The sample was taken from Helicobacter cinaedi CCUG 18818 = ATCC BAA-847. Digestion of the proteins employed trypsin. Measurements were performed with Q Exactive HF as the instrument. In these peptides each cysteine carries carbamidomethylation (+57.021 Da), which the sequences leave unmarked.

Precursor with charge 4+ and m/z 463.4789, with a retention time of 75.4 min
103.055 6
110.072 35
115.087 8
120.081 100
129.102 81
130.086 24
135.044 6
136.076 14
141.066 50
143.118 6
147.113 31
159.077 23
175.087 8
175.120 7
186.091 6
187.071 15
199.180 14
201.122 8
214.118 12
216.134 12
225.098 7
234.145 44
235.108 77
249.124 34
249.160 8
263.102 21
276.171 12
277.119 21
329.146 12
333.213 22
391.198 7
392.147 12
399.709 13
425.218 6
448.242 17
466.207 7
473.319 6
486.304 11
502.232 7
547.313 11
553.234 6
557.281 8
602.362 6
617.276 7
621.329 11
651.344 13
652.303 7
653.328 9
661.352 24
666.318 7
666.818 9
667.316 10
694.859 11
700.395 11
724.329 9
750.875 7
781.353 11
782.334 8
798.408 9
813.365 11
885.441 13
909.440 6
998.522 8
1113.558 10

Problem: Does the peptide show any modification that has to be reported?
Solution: The answer is no.

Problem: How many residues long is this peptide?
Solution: Residue count: 16.

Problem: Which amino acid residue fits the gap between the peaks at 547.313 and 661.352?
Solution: Observed 114.039, residue mass 114.043, matched to asparagine (N).

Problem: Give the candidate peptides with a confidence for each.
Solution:
* ADFEFKDLSHNVDVSK (confidence 99%)

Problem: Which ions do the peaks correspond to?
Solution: 147.113: y_1 +K | 234.145: y_2 +S | 333.213: y_3 +V | 448.242: y_4 +D | 547.313: y_5 +V | 661.352: y_6 +N | 798.408: y_7 +H | 399.709: y_7 2+ | 885.441: y_8 +S | 998.522: y_9 +L | 1113.558: y_10 +D | 557.281: y_10 2+ | 621.329: y_11 2+ +K | 694.859: y_12 2+ +F | 187.071: b_2 +AD | 129.102: y_1-H2O | 130.086: y_1-NH3 | 216.134: y_2-H2O | 391.198: y_7-NH3 2+ | 750.875: y_13-NH3 2+ | 159.077: a_2 | 201.122: internal LS | 214.118: internal NV | 225.098: internal SH | 235.108: internal DF-CO | 249.124: internal FE-CO | 263.102: internal DF | 276.171: internal FK | 277.119: internal FE | 329.146: internal NVD | 392.147: internal DFE | 466.207: internal HNVD | 110.072: imm. H | 120.081: imm. F